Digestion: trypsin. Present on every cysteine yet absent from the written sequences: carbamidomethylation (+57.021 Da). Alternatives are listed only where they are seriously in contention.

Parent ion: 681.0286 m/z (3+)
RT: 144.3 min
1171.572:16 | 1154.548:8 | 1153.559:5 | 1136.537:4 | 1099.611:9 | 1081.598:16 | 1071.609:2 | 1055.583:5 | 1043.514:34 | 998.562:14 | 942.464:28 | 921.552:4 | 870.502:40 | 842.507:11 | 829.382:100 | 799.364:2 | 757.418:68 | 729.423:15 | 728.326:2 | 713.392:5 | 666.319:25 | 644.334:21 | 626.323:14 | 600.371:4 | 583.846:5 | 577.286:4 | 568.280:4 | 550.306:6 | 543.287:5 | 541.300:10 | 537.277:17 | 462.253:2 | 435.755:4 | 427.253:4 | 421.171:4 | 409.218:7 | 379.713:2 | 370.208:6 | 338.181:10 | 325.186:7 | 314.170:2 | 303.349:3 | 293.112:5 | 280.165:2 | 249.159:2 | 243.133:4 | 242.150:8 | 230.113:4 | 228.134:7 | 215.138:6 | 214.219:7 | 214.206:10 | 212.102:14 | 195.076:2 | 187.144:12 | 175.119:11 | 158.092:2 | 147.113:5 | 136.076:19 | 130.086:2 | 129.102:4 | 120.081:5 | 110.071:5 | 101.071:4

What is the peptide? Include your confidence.
- DRTGLTLLQTIYEQAYR: confident, 99%

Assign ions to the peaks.
829.382 y6 | 757.418 b7 | 870.502 b8 | 1043.514 y8 | 942.464 y7 | 666.319 y5 | 644.334 b6 | 136.076 imm(Y) | 537.277 y4 | 1081.598 b10-18 | 1171.572 y9 | 729.423 a7 | 998.562 b9 | 626.323 b6-18 | 212.102 int. QT-18 | 187.144 int. LT-28 | 842.507 a8 | 175.119 y1 | 541.300 b10-18^2 | 338.181 y2 | 1099.611 b10 | 1154.548 y9-17 | 242.150 int. LQ | 409.218 y3 | 370.208 b7-18^2 | 215.138 int. LT | 550.306 b10^2 | 543.287 b5 | 1153.559 y9-18 | 293.112 int. YE | 101.071 imm(Q) | 577.286 y9-18^2 | 421.171 int. YEQ | 435.755 b8^2 | 230.113 int. QT | 158.092 y1-17 | 1071.609 a10

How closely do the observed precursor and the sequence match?
m/z (calc) = 681.0286; error = 0.0 ppm.

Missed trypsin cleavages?
1, located after R2.

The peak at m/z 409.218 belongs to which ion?
Peak at m/z 409.218, assigned y3: the last 3 residues (AYR), charge 1+.